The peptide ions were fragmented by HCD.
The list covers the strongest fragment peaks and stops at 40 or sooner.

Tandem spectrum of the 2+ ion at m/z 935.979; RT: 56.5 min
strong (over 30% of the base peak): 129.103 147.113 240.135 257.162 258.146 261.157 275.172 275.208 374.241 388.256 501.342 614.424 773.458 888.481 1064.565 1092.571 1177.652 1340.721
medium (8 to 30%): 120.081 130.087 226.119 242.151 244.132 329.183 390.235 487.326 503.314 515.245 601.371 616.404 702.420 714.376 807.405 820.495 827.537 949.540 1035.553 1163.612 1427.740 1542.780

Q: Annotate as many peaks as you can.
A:
147.113  y1
275.208  y2
390.235  y3
616.404  y5
820.495  y7
949.540  y8
1064.565  y9
1177.652  y10
1340.721  y11
1427.740  y12
714.376  y12++
1542.780  y13
807.405  y14++
258.146  b3
329.183  b4
129.103  y1-H2O
130.087  y1-NH3
240.135  b3-H2O
244.132  internal DK
120.081  imm(F)

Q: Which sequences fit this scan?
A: GSLADSYLDEGFLLDKK
Confidence: firm, 99%

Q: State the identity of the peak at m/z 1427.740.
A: You are looking at y12 at m/z 1427.740, which corresponds to the last 12 residues (SYLDEGFLLDKK), charge 1+.